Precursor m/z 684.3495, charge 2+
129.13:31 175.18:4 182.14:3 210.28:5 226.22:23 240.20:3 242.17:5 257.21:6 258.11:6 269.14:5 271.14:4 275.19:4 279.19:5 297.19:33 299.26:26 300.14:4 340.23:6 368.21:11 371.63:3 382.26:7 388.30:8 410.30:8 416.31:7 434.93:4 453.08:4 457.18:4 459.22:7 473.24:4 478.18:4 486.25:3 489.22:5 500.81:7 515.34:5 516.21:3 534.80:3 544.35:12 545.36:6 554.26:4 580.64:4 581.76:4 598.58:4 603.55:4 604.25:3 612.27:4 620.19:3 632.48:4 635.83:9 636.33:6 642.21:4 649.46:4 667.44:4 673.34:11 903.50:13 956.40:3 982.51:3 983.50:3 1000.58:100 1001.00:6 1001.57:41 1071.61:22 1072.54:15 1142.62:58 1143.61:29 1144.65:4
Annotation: y1 +R (175.18), y4 +PSG (416.31), y5 +G (473.24), y6 +A (544.35), y7 +E (673.34), y9 +TE (903.50), y10 +P (1000.58), y10 2+ (500.81), y11 +A (1071.61), y12 +A (1142.62), y13 2+ +K (635.83), b2 +PK (226.22), b3 +A (297.19), b4 +A (368.21), y10-H2O (982.51), b3-H2O (279.19), a4 (340.23), a7 (667.44), y6 13C (545.36), y11 13C (1072.54), y12 13C (1143.61)
ID: PKAAPTEEAGPSGR
Posterior probability: 99%
Modified residues: none | Calculated monoisotopic mass: 1366.6841 Da | Precursor mass error: +0.3 ppm | Backbone bonds with an ion: 10 of 13 | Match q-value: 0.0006 | Source protein: Uncharacterized protein (CHLRE_08g368500v5, A8J450) | Protein positions: 2-15

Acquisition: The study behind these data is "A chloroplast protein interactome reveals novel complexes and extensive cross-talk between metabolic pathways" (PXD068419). Species: Chlamydomonas reinhardtii. Recorded for this sample: material: cells; genotype: expressing Venus-3xFLAG-tagged chloroplast protein; treatment: anti-FLAG affinity purification; medium: TP medium, air bubbling, 150 umol photons m-2 s-1 light; extract: FLAG pull-down eluate, in-gel tryptic digest. enzyme=trypsin. Instrument for these spectra: Orbitrap Fusion Lumos. Expect fragment mass errors of up to 0.5 m/z.